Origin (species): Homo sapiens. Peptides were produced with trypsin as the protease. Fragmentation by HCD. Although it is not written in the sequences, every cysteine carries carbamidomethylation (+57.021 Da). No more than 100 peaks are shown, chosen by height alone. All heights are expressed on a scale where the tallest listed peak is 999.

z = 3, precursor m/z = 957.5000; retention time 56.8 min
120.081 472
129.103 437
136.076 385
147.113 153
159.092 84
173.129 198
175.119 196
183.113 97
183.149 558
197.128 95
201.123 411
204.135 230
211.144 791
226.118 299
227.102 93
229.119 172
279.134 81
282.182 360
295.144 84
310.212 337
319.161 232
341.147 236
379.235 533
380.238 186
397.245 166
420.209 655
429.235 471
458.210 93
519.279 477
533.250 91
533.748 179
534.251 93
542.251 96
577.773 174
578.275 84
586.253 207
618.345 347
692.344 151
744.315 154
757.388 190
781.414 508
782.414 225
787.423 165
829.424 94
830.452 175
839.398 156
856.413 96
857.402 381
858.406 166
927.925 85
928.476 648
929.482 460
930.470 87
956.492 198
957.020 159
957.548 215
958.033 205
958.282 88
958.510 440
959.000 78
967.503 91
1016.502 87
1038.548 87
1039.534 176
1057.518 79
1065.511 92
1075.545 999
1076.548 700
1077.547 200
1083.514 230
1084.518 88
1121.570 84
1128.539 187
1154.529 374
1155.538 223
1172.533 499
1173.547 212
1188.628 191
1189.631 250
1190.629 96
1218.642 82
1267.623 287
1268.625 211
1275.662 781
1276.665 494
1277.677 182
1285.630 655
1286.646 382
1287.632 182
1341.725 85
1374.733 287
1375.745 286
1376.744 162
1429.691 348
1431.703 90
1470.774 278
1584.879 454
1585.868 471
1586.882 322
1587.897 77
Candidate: VTVEPQDSGTSALPLVSLFFYVVTDGK selected as M+1
Confidence: good
Other contenders: n/a
Formula: C132H205N29O42; Monoisotopic mass: 2868.4797 Da; Matched intensity: 66%; Bond coverage: 17 of 26; Source protein: Mannosyl-oligosaccharide glucosidase (MOGS, Q13724); Taxon: Homo sapiens
Peak assignments: 120.081 F immonium, 129.103 y1-18, 136.076 Y immonium, 147.113 y1, 173.129 a2, 183.113 b2-18, 183.149 int. LP-28, 201.123 b2, 204.135 y2, 211.144 int. LP, 226.118 int. PQ, 227.102 int. EP, 229.119 int. VE, 282.182 b3-18, 295.144 int. FF, 310.212 int. PLV, 319.161 y3, 341.147 int. PQD, 397.245 int. PLVS, 420.209 y4, 429.235 b4, 458.210 int. FFY, 519.279 y5, 618.345 y6, 781.414 y7, 782.414 y7+i, 856.413 b8, 928.476 y8, 929.482 y8+i, 1075.545 y9, 1076.548 y9+i, 1077.547 y9+2i, 1154.529 b12-18, 1155.538 b12-18+i, 1172.533 b12, 1188.628 y10, 1189.631 y10+i, 1190.629 y10+2i, 1267.623 b13-18, 1268.625 b13-18+i, 1275.662 y11, 1276.665 y11+i, 1277.677 y11+2i, 1285.630 b13, 1374.733 y12, 1375.745 y12+i, 1376.744 y12+2i, 1470.774 y13-17, 1584.879 y14